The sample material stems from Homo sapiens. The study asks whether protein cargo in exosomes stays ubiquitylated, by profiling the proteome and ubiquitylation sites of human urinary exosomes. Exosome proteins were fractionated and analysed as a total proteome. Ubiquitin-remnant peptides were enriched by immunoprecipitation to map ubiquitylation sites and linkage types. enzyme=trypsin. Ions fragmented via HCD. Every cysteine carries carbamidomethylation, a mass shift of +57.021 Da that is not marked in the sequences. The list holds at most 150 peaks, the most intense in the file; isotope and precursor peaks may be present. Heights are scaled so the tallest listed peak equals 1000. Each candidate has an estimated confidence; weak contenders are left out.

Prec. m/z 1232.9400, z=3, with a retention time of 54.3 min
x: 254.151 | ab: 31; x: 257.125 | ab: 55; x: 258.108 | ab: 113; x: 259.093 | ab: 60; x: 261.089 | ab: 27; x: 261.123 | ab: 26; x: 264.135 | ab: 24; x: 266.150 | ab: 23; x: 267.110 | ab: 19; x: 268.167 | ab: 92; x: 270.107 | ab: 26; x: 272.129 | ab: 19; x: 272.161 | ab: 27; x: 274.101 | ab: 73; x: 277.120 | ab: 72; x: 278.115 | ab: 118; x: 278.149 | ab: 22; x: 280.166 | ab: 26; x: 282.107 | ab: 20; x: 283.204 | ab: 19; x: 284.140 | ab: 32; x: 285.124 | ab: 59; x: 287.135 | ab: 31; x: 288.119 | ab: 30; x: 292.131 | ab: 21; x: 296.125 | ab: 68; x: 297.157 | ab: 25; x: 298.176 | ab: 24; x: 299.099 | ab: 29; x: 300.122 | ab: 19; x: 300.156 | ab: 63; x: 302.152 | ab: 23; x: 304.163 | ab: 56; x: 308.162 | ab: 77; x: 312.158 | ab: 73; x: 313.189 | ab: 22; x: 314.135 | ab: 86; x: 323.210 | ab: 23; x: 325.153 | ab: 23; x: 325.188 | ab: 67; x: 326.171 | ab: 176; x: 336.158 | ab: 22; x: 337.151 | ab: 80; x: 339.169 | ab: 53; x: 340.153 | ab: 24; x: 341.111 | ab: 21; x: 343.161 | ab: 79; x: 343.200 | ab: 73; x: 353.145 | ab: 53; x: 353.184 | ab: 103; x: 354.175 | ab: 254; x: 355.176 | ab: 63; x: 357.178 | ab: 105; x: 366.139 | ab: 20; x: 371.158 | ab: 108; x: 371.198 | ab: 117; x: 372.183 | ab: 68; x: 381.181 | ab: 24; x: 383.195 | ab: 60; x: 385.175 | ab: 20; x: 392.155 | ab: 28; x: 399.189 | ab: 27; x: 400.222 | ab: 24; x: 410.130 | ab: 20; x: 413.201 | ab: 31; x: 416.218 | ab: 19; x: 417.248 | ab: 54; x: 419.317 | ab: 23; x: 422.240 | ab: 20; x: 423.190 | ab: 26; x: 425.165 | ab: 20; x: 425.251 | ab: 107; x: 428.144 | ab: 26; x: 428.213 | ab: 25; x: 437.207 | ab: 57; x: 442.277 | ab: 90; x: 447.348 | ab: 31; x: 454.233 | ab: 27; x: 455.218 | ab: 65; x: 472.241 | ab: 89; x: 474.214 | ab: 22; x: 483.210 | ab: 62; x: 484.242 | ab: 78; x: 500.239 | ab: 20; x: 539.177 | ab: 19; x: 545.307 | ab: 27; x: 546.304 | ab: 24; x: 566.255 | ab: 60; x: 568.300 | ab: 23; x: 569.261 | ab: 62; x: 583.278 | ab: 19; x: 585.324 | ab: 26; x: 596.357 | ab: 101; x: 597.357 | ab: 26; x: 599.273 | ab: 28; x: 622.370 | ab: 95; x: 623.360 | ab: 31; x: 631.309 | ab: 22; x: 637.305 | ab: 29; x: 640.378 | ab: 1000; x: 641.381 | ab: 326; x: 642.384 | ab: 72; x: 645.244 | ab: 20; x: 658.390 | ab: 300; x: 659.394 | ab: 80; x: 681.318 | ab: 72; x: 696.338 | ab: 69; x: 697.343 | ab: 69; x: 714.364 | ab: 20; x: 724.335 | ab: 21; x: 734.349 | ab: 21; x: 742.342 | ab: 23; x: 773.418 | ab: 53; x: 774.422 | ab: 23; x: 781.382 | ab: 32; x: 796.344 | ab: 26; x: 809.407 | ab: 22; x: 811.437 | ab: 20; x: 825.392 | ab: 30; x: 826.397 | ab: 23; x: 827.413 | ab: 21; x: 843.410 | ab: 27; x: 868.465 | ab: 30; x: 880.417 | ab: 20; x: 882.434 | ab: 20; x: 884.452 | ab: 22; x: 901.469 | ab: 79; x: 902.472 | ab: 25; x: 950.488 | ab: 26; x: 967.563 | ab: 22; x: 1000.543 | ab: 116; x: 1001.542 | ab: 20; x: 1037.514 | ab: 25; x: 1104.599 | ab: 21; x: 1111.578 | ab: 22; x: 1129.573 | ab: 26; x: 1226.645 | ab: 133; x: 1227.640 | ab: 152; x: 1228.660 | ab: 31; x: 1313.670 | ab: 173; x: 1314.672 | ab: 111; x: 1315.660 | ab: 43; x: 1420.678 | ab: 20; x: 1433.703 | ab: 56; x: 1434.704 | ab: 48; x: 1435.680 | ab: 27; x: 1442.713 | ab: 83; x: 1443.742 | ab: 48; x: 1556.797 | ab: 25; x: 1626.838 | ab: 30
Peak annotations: 304.163 -> y2; 417.248 -> y3; 545.307 -> y4; 658.390 -> y5; 773.418 -> y6; 901.469 -> y7; 1000.543 -> y8; 1129.573 -> y9; 1226.645 -> y10; 1313.670 -> y11; 1442.713 -> y12; 1626.838 -> y14; 343.200 -> b3; 472.241 -> b4; 585.324 -> b5; 714.364 -> b6; 843.410 -> b7; 287.135 -> y2-NH3; 400.222 -> y3-NH3; 640.378 -> y5-H2O; 884.452 -> y7-NH3; 1111.578 -> y9-H2O; 325.188 -> b3-H2O; 326.171 -> b3-NH3; 454.233 -> b4-H2O; 455.218 -> b4-NH3; 568.300 -> b5-NH3; 697.343 -> b6-NH3; 825.392 -> b7-H2O; 258.108 -> int QE; 259.093 -> int EE; 270.107 -> int SEA-H2O; 288.119 -> int SEA; 296.125 -> int ESP-H2O; 300.156 -> int AID; 313.189 -> int QLA; 314.135 -> int ESP; 343.161 -> int VQD; 357.178 -> int IDQ; 413.201 -> int SPEV; 428.213 -> int AIDQ; 500.239 -> int QELE; 569.261 -> int PEVQD; 641.381 -> y5-H2O 13C; 642.384 -> y5-H2O 13C2; 659.394 -> y5 13C; 774.422 -> y6 13C; 826.397 -> b7-H2O 13C; 902.472 -> y7 13C; 1001.542 -> y8 13C; 1227.640 -> y10 13C; 1314.672 -> y11 13C
What it could be:
1) TLQELEELQNDSEAIDQLALESPEVQDLQLER via the M+1 peak (0.40)
2) TLQELEELQN(deam)DSEAIDQLALESPEVQDLQLER (0.25)
3) TLQELEELQNDSEAIDQ(deam)LALESPEVQDLQLER (0.15)
4) TLQELEELQ(deam)NDSEAIDQLALESPEVQDLQLER (0.15)
Protein match: Vacuolar protein sorting-associated protein 37C (VPS37C, A5D8V6); Species: Homo sapiens; Observed mass: 3695.798 Da (M+1 peak)